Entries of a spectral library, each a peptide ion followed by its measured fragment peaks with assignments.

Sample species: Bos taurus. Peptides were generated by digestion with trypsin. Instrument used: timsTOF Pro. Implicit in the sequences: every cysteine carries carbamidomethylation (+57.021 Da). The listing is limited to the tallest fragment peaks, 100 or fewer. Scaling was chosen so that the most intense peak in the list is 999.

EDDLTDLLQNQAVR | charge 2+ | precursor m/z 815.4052
Peak: 314.145, Intensity: 155 NQA internal
Peak: 342.095, Intensity: 105 b3-H2O+
Peak: 345.221, Intensity: 165 y3+
Peak: 356.211, Intensity: 100
Peak: 360.102, Intensity: 37 b3+
Peak: 371.146, Intensity: 92
Peak: 382.175, Intensity: 92
Peak: 416.124, Intensity: 154
Peak: 427.171, Intensity: 61
Peak: 473.273, Intensity: 155 y4+
Peak: 477.875, Intensity: 121
Peak: 484.178, Intensity: 136
Peak: 505.257, Intensity: 137
Peak: 510.328, Intensity: 99
Peak: 517.716, Intensity: 118
Peak: 540.263, Intensity: 155
Peak: 550.245, Intensity: 92
Peak: 555.307, Intensity: 109
Peak: 556.221, Intensity: 655 b5-H2O+
Peak: 560.042, Intensity: 106
Peak: 574.238, Intensity: 293 b5+
Peak: 581.786, Intensity: 191
Peak: 587.326, Intensity: 381 y5+
Peak: 588.312, Intensity: 32
Peak: 612.654, Intensity: 83
Peak: 626.810, Intensity: 222
Peak: 627.640, Intensity: 68
Peak: 635.232, Intensity: 74
Peak: 636.361, Intensity: 25
Peak: 636.852, Intensity: 177
Peak: 642.349, Intensity: 95
Peak: 648.329, Intensity: 176
Peak: 657.276, Intensity: 152
Peak: 669.568, Intensity: 75
Peak: 670.556, Intensity: 200
Peak: 675.608, Intensity: 83
Peak: 683.887, Intensity: 67
Peak: 689.261, Intensity: 140 b6+
Peak: 690.251, Intensity: 126
Peak: 693.373, Intensity: 185 y12++
Peak: 694.569, Intensity: 96
Peak: 697.598, Intensity: 90
Peak: 698.353, Intensity: 109 y6-NH3+
Peak: 699.362, Intensity: 135
Peak: 706.840, Intensity: 136
Peak: 715.381, Intensity: 656 y6+
Peak: 715.585, Intensity: 61
Peak: 716.039, Intensity: 69
Peak: 719.362, Intensity: 86
Peak: 723.876, Intensity: 115
Peak: 726.346, Intensity: 111
Peak: 727.917, Intensity: 136
Peak: 739.354, Intensity: 177
Peak: 742.316, Intensity: 99
Peak: 743.802, Intensity: 121
Peak: 749.371, Intensity: 89
Peak: 759.317, Intensity: 108
Peak: 802.335, Intensity: 163 b7+
Peak: 805.947, Intensity: 99
Peak: 811.444, Intensity: 244 y7-NH3+
Peak: 828.462, Intensity: 999 y7+
Peak: 829.550, Intensity: 43
Peak: 832.379, Intensity: 105
Peak: 832.456, Intensity: 67
Peak: 833.371, Intensity: 164
Peak: 840.290, Intensity: 140
Peak: 895.457, Intensity: 152
Peak: 897.427, Intensity: 112 b8-H2O+
Peak: 901.463, Intensity: 84
Peak: 907.504, Intensity: 98
Peak: 929.449, Intensity: 15
Peak: 941.548, Intensity: 429 y8+
Peak: 1019.478, Intensity: 65
Peak: 1043.480, Intensity: 103 b9+
Peak: 1044.510, Intensity: 64
Peak: 1056.564, Intensity: 202 y9+
Peak: 1058.427, Intensity: 93
Peak: 1058.524, Intensity: 77
Peak: 1158.607, Intensity: 377
Peak: 1160.762, Intensity: 30
Peak: 1274.648, Intensity: 106
Peak: 1369.627, Intensity: 84
Peak: 1437.698, Intensity: 133 b13-H2O+
Peak: 1567.656, Intensity: 600
How sure: secure, 99%